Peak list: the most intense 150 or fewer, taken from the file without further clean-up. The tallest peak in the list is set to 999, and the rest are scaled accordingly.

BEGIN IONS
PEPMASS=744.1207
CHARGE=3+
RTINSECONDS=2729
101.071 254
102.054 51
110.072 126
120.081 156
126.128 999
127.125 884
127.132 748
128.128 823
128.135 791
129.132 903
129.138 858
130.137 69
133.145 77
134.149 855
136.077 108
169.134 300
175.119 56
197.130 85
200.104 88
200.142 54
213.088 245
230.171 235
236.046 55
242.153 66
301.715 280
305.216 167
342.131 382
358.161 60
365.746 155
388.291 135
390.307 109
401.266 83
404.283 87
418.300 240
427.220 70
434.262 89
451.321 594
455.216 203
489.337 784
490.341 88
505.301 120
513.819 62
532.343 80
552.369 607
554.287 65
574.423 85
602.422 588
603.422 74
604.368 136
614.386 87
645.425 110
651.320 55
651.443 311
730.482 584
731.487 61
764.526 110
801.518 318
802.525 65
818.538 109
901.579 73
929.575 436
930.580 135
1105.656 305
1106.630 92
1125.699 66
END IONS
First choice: [TMTpro]-LALQAQPVPDELVTK[TMTpro]
Match confidence: very strong
PTMs: a TMTpro tag on the N-terminus and a TMTpro tag on K15; Molecular formula: C89[13C]14H174N20[15N]4O29; Error: +7.8 ppm; Matched intensity: 85%; Backbone bonds with an ion: 11 of 14; Source protein: Ankyrin-1 (Ank1, Q02357); Location: 1102-1116; Order not fixed by the main ion series: P7-V8, P9-E11
Peak identities: [(126.128, "reporter ion"), (129.132, "reporter ion"), (127.125, "reporter ion"), (129.138, "reporter ion"), (134.149, "reporter ion"), (128.128, "reporter ion"), (128.135, "reporter ion"), (489.337, "b2"), (127.132, "reporter ion"), (552.369, "y2"), (451.321, "y1"), (602.422, "b3"), (730.482, "b4"), (929.575, "b6"), (342.131, "PDE internal"), (801.518, "b5"), (651.443, "y3"), (1105.656, "y7"), (169.134, "PV-CO internal"), (101.071, "Q immonium"), (213.088, "PD internal"), (418.300, "b1"), (455.216, "PDEL internal"), (305.216, "whole tag"), (930.580, "b6 13C"), (764.526, "y4"), (390.307, "a1"), (490.341, "b2 13C"), (200.104, "QA internal"), (574.423, "a3"), (197.130, "PV internal"), (133.145, "reporter ion"), (603.422, "b3 13C"), (901.579, "a6"), (130.137, "reporter ion"), (1125.699, "b8"), (242.153, "LQ internal"), (802.525, "b5 13C"), (554.287, "PDELV internal"), (731.487, "b4 13C"), (358.161, "DEL internal"), (102.054, "E immonium")]

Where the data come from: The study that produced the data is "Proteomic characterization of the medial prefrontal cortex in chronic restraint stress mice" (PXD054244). Source organism: Mus musculus. Experimental condition: material: medial prefrontal cortex. Proteolytic enzyme: trypsin. Measured on Orbitrap Fusion Lumos.